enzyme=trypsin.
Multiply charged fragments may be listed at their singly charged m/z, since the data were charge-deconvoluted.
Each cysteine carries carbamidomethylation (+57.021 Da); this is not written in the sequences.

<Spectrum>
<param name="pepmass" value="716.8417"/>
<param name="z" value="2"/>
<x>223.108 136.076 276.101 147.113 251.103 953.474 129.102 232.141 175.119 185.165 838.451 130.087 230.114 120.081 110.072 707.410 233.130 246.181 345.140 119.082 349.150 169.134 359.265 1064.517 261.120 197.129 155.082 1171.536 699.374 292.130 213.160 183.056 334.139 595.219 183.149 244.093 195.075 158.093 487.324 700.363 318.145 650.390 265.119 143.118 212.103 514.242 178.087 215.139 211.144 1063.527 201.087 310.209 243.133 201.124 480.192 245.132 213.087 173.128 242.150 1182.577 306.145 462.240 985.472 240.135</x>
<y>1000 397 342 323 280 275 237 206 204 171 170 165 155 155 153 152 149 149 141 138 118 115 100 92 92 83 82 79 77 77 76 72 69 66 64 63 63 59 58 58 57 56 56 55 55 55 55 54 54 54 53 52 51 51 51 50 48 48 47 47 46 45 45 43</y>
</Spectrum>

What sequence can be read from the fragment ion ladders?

Since the precursor at m/z 716.8417 has charge 2+, its neutral mass is 1431.669 Da.

Reading from the C-terminal end, the y series starts at water plus a proton (19.018):
y1 147.113: +128.095 = K
y2 246.181: +99.068 = V
y3 359.265: +113.084 = L/I
y4 487.324: +128.059 = Q
y5 650.390: +163.066 = Y
y6 707.410: +57.020 = G
y7 838.451: +131.041 = M
y8 953.474: +115.023 = D
y10 1182.577: +229.103 = a gap consistent with Q + T
Delta (MH+ - last y): 250.10 = a gap consistent with S + Y

These steps get as far as [250.10 Da][229.103 Da]DMGYQLVK, leaving the gaps open. Mass does not tell L from I, so L stands for either.

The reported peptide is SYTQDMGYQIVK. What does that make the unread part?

The gap of 250.10 is SY, calculated 250.095.
The gap of 229.103 is TQ, calculated 229.106.
Whole peptide: calculated 1431.670 Da, measured 1431.669.

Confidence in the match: 99%
Fragment assignments:
- a2, 223.108
- imm Y, 136.076
- y1, 147.113
- b2, 251.103
- y8, 953.474
- y1-H2O, 129.102
- internal IV-CO, 185.165
- y7, 838.451
- y1-NH3, 130.087
- internal TQ, 230.114
- y6, 707.410
- y2, 246.181
- internal TQD, 345.140
- internal GYQ, 349.150
- y3, 359.265
- y9-NH3, 1064.517
- internal YQ, 292.130
- internal IV, 213.160
- b3-H2O, 334.139
- internal QD, 244.093
- y4, 487.324
- y5, 650.390
- internal YT, 265.119
- internal TQ-H2O, 212.103
- y9-H2O, 1063.527
- internal MGYQ, 480.192
- internal QI, 242.150
- y10, 1182.577